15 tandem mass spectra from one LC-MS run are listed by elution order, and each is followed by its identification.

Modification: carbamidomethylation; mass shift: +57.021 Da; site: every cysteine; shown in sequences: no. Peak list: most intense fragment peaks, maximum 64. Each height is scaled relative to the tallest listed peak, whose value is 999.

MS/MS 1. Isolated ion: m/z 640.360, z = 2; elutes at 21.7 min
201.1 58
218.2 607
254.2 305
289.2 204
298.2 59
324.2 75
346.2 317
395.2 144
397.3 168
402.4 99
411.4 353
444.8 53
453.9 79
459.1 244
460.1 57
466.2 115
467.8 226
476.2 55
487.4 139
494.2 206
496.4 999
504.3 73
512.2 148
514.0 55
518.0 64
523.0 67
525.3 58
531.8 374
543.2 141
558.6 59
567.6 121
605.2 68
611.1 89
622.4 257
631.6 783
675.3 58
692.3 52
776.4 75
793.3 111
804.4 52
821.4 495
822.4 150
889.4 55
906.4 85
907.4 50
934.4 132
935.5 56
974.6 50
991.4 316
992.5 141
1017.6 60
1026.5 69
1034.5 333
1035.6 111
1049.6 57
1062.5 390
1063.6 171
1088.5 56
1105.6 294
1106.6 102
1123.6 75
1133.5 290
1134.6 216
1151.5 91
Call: RPHLTSELGAAK
Estimated confidence: 99%
Next best: nothing close
Share of listed intensity explained: 70%
Cleavages seen: 11 of 11
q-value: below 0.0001
Assignments:
201.1 → y2-NH3
218.2 → y2
254.2 → b2
289.2 → y3
346.2 → y4
411.4 → b7++
459.1 → y5
460.1 → y5 13C
467.8 → b8++
476.2 → a4
496.4 → b9++
504.3 → b4
531.8 → b10++
605.2 → b5
631.6 → parent-H2O++
692.3 → b6
776.4 → y8
804.4 → b7-NH3
821.4 → b7
822.4 → b7 13C
889.4 → y9
934.4 → b8
935.5 → b8 13C
974.6 → b9-NH3
991.4 → b9
992.5 → b9 13C
1026.5 → y10
1062.5 → b10
1063.6 → b10 13C
1105.6 → y11-H2O or a11
1123.6 → y11
1133.5 → b11
1134.6 → b11 13C

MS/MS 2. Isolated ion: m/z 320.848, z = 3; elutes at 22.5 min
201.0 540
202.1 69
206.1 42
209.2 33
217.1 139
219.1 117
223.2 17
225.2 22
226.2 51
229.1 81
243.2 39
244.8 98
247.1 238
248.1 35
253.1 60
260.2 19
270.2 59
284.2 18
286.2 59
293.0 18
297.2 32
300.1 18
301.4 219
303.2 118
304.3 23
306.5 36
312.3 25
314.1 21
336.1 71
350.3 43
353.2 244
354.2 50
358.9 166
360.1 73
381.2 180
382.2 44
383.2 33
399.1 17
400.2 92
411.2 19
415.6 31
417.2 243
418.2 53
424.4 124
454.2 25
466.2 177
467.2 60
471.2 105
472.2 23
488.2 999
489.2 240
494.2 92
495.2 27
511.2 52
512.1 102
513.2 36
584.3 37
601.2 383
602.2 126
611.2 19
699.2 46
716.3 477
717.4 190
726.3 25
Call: LMDIANKR
Estimated confidence: 99%
Next best: nothing close
Share of listed intensity explained: 63%
Cleavages seen: 6 of 7
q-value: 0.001
Assignments:
201.0 → y5+++
217.1 → a2
244.8 → y4++
286.2 → y2-NH3
301.4 → y5++
303.2 → y2
358.9 → y6++
400.2 → y3-NH3
417.2 → y3
418.2 → y3 13C
424.4 → y7++
471.2 → y4-NH3
472.2 → y4-NH3 13C
488.2 → y4
489.2 → y4 13C
601.2 → y5
602.2 → y5 13C
716.3 → y6
717.4 → y6 13C

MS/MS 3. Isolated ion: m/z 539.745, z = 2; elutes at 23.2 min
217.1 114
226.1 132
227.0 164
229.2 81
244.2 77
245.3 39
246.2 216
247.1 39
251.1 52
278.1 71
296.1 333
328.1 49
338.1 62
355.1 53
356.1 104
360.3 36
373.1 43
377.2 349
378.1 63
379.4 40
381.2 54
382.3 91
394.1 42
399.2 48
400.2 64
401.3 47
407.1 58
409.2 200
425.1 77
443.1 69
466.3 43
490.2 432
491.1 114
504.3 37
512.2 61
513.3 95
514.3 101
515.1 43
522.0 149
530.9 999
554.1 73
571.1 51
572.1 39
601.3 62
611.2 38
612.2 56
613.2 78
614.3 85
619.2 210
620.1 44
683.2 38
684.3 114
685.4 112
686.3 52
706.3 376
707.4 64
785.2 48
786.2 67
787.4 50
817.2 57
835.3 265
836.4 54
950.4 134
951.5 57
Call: QDESELMAR
Estimated confidence: 99%
Next best: nothing close
Share of listed intensity explained: 63%
Cleavages seen: 7 of 8
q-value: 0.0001
Assignments:
226.1 → b2-H2O
227.0 → b2-NH3
229.2 → y2-NH3
244.2 → b2
246.2 → y2
355.1 → b3-H2O
356.1 → b3-NH3
373.1 → b3
377.2 → y3
378.1 → y3 13C
409.2 → y7-H2O++
443.1 → b4-NH3
490.2 → y4
491.1 → y4 13C
530.9 → parent-H2O++
571.1 → b5-H2O
601.3 → y5-H2O
619.2 → y5
620.1 → y5 13C
684.3 → b6-H2O
706.3 → y6
707.4 → y6 13C
835.3 → y7
836.4 → y7 13C
950.4 → y8
951.5 → y8 13C

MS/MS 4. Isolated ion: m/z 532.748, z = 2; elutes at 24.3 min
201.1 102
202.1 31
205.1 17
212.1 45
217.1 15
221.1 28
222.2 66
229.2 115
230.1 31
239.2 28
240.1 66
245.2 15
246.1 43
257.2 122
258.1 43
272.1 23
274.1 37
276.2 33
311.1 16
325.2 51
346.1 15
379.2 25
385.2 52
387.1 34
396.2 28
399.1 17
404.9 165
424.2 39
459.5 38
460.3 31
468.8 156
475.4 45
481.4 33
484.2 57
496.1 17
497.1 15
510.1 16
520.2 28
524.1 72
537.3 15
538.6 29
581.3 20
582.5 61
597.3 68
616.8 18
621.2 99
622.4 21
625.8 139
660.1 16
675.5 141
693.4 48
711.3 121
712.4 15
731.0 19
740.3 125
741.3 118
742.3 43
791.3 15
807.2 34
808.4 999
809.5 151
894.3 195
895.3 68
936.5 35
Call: AVSWTDEEK
Estimated confidence: 90%
Next best: nothing close
Share of listed intensity explained: 13%
Cleavages seen: 5 of 8
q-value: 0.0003
Assignments:
240.1 → b3-H2O
276.2 → y2
387.1 → y3-H2O
520.2 → y4
621.2 → y5
622.4 → y5 13C
807.2 → y6
894.3 → y7
895.3 → y7 13C

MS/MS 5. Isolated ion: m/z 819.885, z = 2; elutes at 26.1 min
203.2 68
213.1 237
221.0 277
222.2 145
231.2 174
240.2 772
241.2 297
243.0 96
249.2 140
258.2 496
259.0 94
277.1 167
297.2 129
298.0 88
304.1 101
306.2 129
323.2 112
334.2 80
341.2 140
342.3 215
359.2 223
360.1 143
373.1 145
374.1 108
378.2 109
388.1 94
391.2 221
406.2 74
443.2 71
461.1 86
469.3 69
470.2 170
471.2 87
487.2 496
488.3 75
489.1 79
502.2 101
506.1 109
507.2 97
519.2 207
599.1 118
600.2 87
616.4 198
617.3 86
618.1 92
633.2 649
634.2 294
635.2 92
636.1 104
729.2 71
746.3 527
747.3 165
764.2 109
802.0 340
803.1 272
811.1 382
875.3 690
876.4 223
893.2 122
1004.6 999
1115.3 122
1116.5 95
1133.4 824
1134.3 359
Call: KETFEEEINQSER
Estimated confidence: 99%
Next best: nothing close
Share of listed intensity explained: 59%
Cleavages seen: 10 of 12
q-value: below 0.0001
Assignments:
240.2 → b2-H2O
258.2 → b2
304.1 → y2
341.2 → b3-H2O
359.2 → b3
373.1 → y3-H2O
391.2 → y3
489.1 → b4-NH3
502.2 → y4-NH3
506.1 → b4
519.2 → y4
618.1 → b5-NH3
633.2 → y5
634.2 → y5 13C
729.2 → y6-NH3
746.3 → y6
747.3 → y6 13C
764.2 → b6
811.1 → parent-H2O++
875.3 → y7
876.4 → y7 13C
893.2 → b7
1004.6 → y8
1133.4 → y9
1134.3 → y9 13C

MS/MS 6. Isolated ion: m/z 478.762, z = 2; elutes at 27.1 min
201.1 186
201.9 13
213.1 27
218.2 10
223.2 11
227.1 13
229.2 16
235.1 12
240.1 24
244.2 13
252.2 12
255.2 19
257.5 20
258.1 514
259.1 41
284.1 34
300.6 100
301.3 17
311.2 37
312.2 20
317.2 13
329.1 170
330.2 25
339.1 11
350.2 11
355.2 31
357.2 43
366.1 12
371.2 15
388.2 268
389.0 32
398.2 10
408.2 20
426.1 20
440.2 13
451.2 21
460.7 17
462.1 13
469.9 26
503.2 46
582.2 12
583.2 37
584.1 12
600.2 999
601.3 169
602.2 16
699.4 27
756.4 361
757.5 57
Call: SLGVPDAAAR
Estimated confidence: 99%
Next best: nothing close
Share of listed intensity explained: 84%
Cleavages seen: 5 of 9
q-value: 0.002
Assignments:
201.1 → b2
240.1 → b3-H2O
258.1 → b3
300.6 → y6++
329.1 → a4
357.2 → b4
388.2 → y4
389.0 → y4 13C
469.9 → parent-H2O++
503.2 → y5
583.2 → y6-NH3
584.1 → y6-NH3 13C
600.2 → y6
601.3 → y6 13C
699.4 → y7
756.4 → y8
757.5 → y8 13C

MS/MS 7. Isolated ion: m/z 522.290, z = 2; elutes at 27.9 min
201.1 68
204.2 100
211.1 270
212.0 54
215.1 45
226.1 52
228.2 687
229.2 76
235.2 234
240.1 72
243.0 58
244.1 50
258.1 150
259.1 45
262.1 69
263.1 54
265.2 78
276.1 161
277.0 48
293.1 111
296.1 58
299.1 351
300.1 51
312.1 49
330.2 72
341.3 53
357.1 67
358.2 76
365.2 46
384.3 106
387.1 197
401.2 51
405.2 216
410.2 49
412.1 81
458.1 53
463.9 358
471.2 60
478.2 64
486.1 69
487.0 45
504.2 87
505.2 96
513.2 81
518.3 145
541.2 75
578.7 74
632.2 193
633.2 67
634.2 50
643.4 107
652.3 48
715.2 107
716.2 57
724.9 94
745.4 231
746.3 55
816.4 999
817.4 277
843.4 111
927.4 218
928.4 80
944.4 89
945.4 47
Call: VQALNIEEK
Estimated confidence: 99%
Next best: nothing close
Share of listed intensity explained: 62%
Cleavages seen: 7 of 8
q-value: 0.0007
Assignments:
211.1 → b2-NH3
228.2 → b2
258.1 → y2-H2O
276.1 → y2
299.1 → b3
387.1 → y3-H2O
405.2 → y3
412.1 → b4
463.9 → y8-H2O++
513.2 → parent-H2O++
518.3 → y4
632.2 → y5
633.2 → y5 13C
745.4 → y6
746.3 → y6 13C
816.4 → y7
817.4 → y7 13C
927.4 → y8-NH3
928.4 → y8-NH3 13C
944.4 → y8
945.4 → y8 13C

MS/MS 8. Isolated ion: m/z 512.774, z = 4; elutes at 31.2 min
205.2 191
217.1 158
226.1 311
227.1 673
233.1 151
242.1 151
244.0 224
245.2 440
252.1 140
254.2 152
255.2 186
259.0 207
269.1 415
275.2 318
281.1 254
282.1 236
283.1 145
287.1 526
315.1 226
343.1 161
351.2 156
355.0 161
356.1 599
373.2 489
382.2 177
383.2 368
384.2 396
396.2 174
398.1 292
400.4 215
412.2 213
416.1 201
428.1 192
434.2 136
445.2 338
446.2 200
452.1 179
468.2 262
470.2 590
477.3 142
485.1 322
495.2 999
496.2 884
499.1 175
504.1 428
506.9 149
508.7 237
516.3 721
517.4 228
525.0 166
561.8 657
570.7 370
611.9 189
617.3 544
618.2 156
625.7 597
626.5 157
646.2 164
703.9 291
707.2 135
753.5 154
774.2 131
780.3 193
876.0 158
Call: QAVDEVLRNDQYTAGIKK
Estimated confidence: 90%
Next best: nothing close
Share of listed intensity explained: 20%
Cleavages seen: 8 of 17
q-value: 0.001
Assignments:
275.2 → y2
281.1 → b3-H2O
396.2 → b4-H2O
445.2 → y4
516.3 → y5
517.4 → y5 13C
570.7 → b10++
617.3 → y6
618.2 → y6 13C
703.9 → y12++
753.5 → y13++
780.3 → y7

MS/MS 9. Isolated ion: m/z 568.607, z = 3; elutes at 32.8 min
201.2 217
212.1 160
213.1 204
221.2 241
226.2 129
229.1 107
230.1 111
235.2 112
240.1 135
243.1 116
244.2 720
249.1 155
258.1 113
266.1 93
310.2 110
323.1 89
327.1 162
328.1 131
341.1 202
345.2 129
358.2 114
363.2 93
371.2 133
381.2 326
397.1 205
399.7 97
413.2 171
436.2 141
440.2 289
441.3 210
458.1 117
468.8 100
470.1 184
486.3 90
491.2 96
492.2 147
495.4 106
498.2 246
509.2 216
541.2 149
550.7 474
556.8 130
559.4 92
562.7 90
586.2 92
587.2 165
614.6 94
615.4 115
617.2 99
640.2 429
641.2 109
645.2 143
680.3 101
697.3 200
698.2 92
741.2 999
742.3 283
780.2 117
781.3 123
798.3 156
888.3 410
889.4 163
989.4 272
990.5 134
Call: QTDLEQTFTMQHPK
Estimated confidence: 99%
Next best: nothing close
Share of listed intensity explained: 54%
Cleavages seen: 11 of 13
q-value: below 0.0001
Assignments:
212.1 → b2-H2O
213.1 → b2-NH3
230.1 → b2
244.2 → y2
327.1 → b3-H2O
345.2 → b3
381.2 → y3
440.2 → b4-H2O
458.1 → b4
491.2 → y4-H2O
492.2 → y4-NH3 or y12+++
495.4 → y8++
509.2 → y4
559.4 → y9++
562.7 → parent-H2O+++
587.2 → b5
640.2 → y5
641.2 → y5 13C
680.3 → y11++
697.3 → b6-H2O
698.2 → b6-H2O 13C
741.2 → y6
742.3 → y6 13C
888.3 → y7
889.4 → y7 13C
989.4 → y8
990.5 → y8 13C

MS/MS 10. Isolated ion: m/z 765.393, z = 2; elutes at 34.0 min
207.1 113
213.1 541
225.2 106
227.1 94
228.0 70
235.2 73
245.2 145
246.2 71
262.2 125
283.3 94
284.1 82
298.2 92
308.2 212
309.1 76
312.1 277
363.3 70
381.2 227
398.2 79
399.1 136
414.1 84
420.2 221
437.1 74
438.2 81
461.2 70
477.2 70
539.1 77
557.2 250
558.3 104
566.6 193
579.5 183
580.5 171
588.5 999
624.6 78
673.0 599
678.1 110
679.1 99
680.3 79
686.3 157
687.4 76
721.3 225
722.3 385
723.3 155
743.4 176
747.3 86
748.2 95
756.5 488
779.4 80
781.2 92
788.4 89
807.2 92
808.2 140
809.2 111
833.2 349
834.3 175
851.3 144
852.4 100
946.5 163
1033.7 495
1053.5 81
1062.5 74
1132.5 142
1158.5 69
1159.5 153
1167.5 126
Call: GKPDVSIFEHCLK
Estimated confidence: 99%
Next best: nothing close
Share of listed intensity explained: 34%
Cleavages seen: 9 of 12
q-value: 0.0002
Assignments:
283.3 → b3
381.2 → b4-NH3
398.2 → b4
420.2 → y3
539.1 → y4-H2O
557.2 → y4
558.3 → y4 13C
673.0 → y11++
686.3 → y5
687.4 → y5 13C
756.5 → parent-H2O++
833.2 → y6
834.3 → y6 13C
946.5 → y7
1033.7 → y8
1132.5 → y9

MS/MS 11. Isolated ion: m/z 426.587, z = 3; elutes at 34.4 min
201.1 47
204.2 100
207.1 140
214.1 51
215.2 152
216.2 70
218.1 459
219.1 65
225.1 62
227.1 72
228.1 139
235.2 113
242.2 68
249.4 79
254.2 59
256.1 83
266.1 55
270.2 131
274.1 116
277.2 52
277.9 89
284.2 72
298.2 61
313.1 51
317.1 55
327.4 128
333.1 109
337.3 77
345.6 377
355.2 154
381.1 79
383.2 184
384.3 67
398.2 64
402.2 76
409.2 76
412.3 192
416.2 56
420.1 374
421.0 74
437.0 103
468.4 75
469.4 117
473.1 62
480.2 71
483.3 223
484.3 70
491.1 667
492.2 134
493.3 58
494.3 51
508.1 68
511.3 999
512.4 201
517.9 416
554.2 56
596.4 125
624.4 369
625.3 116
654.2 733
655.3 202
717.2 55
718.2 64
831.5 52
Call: KLLGVIYASDAK
Estimated confidence: 99%
Next best: nothing close
Share of listed intensity explained: 58%
Cleavages seen: 9 of 11
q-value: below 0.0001
Assignments:
201.1 → y2-NH3
207.1 → b4++
214.1 → a2
218.1 → y2
225.1 → b2-NH3
242.2 → b2
256.1 → b5++
333.1 → y3
337.3 → b3-H2O
355.2 → b3
402.2 → y4-H2O
412.3 → b4
420.1 → y4
421.0 → y4 13C
483.3 → a5
491.1 → y5
492.2 → y5 13C
511.3 → b5
512.4 → b5 13C
624.4 → b6
625.3 → b6 13C
654.2 → y6
655.3 → y6 13C

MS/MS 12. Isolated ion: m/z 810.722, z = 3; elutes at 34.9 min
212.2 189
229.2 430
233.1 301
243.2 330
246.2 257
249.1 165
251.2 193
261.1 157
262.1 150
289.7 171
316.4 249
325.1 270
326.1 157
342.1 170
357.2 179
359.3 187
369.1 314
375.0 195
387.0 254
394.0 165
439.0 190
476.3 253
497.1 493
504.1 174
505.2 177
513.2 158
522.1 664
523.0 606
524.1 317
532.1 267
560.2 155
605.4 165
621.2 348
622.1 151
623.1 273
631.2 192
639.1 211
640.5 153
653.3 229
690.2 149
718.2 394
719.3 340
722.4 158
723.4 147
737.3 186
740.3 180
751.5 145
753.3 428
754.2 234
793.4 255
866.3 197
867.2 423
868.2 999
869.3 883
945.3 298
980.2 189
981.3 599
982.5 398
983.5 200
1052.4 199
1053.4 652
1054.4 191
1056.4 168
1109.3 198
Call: MAEQQTNHITMTVNLSANSPSR
Estimated confidence: 90%
Next best: nothing close
Share of listed intensity explained: 14%
Cleavages seen: 7 of 21
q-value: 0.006
Assignments:
342.1 → y3-NH3
359.3 → y3
560.2 → y5
631.2 → y6
639.1 → y12++
718.2 → y7
945.3 → y9
1053.4 → b9
1054.4 → b9 13C

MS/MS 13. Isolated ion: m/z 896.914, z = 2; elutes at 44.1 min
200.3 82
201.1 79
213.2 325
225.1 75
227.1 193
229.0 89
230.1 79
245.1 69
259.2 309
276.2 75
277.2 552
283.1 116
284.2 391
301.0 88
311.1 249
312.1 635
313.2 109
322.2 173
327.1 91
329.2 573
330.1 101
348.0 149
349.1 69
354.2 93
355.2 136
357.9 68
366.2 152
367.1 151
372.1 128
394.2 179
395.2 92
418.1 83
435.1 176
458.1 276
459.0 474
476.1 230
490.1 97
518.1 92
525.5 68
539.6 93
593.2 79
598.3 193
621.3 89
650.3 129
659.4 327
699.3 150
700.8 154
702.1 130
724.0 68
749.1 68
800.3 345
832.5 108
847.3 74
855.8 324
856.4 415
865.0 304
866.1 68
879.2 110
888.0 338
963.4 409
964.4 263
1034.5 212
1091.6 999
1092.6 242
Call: QAEM(+15.99)PEGAYTTYLFR
Estimated confidence: 99%
Next best: nothing close
Share of listed intensity explained: 52%
Cleavages seen: 10 of 14
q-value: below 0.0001
Assignments:
301.0 → a3
311.1 → b3-H2O
312.1 → b3-NH3
322.2 → y2
329.2 → b3
418.1 → y3-NH3
435.1 → y3
458.1 → b4-H2O
459.0 → b4-NH3
476.1 → b4
598.3 → y4
659.4 → y11++
699.3 → y5
702.1 → b6
724.0 → y12-H2O++
800.3 → y6
888.0 → parent-H2O++
963.4 → y7
964.4 → y7 13C
1034.5 → y8
1091.6 → y9
1092.6 → y9 13C

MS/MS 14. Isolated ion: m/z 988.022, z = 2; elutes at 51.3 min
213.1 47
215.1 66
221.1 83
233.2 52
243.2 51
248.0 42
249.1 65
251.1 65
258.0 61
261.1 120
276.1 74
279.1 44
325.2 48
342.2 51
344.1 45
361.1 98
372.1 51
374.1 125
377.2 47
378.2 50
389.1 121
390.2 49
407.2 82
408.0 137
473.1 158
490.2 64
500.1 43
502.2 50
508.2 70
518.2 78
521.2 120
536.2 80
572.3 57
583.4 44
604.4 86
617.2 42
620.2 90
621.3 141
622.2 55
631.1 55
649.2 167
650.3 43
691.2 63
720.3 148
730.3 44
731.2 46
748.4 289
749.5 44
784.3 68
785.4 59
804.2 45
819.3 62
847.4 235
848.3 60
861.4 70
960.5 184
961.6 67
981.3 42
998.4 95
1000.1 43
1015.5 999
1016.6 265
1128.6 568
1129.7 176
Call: KFMELVVLPNISNEADR
Estimated confidence: 99%
Next best: nothing close
Share of listed intensity explained: 67%
Cleavages seen: 12 of 16
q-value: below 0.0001
Assignments:
276.1 → b2
344.1 → y3-NH3
361.1 → y3
389.1 → b3-H2O
407.2 → b3
473.1 → y4-NH3
490.2 → y4
518.2 → b4-H2O
536.2 → b4
604.4 → y5
621.3 → a5
649.2 → b5
650.3 → b5 13C
691.2 → y6
720.3 → a6 or y13++
730.3 → b6-H2O
748.4 → b6
749.5 → b6 13C
804.2 → y7
847.4 → b7
848.3 → b7 13C
960.5 → b8
961.6 → b8 13C
998.4 → y9-NH3
1015.5 → y9
1016.6 → y9 13C
1128.6 → y10
1129.7 → y10 13C

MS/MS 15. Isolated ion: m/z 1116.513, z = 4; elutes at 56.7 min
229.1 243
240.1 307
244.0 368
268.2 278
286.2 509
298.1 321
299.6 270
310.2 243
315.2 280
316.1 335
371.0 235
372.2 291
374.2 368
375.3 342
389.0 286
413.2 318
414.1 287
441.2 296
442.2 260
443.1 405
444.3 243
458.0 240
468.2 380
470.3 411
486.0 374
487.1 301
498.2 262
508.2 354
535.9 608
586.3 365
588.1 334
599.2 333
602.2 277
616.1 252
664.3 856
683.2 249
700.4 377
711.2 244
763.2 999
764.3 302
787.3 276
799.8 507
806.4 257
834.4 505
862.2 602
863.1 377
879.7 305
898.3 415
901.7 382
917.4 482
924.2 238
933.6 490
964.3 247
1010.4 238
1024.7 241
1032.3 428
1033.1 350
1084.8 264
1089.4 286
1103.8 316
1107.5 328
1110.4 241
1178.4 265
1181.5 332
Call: EGVEAIEAVGQEFDPNLHQAVM(+15.99)QAEDENYGSNIVVEEMQK
Estimated confidence: 90%
Next best: nothing close
Share of listed intensity explained: 28%
Cleavages seen: 9 of 39
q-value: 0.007
Assignments:
268.2 → y4++ or b3-H2O
286.2 → b3
389.0 → y3-NH3
458.0 → a5
486.0 → b5
599.2 → b6
664.3 → y5
763.2 → y6
764.3 → y6 13C
862.2 → y7
863.1 → y7 13C
898.3 → b9
1032.3 → b19++
1089.4 → y9

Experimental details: The sample derives from Bacillus subtilis subsp. subtilis NCIB 3610 = ATCC 6051 = DSM 10. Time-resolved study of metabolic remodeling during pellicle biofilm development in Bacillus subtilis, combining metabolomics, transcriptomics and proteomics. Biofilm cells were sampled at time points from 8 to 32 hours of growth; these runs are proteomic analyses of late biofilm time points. Sample conditions: strain: NCIB 3610; material: pellicle biofilm cells; time: 28 h. The proteins underwent trypsin digestion. Fragmentation: HCD. MS2 resolution: low (0.5 m/z tolerance).